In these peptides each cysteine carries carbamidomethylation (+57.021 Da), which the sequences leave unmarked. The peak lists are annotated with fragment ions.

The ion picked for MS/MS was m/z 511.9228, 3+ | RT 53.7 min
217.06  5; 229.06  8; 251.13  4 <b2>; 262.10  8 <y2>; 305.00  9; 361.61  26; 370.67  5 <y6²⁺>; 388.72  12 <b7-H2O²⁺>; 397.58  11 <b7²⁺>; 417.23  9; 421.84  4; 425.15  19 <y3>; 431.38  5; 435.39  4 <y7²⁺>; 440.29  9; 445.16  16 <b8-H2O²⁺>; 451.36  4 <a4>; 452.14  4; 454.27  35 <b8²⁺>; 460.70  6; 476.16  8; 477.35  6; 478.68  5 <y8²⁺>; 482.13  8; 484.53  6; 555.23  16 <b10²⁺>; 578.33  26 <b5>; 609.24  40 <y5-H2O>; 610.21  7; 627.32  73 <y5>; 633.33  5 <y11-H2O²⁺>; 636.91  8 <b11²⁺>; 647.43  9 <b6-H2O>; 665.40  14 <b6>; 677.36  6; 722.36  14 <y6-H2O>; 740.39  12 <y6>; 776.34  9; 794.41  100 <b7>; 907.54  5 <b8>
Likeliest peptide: IHIDVSELDSYSR
Match confidence: 99%
Lower-ranked matches: -
PTMs: none
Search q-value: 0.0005
Precursor neutral mass: 1532.747 Da
Residues the ladder does not order: I1-H2, I3-V5, D9-S10, S12-R13

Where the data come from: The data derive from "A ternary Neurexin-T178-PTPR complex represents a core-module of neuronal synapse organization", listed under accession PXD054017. The study's record names Mus musculus and Rattus norvegicus. Conditions of this sample: material: brain membrane fraction; genotype: HA-NLGN1 knock-in; treatment: affinity purification with anti-HA-NLGN1; method: Orbitrap Elite, CID top10. Digest: trypsin. Fragments were measured at unit resolution, so match them within 0.5 m/z.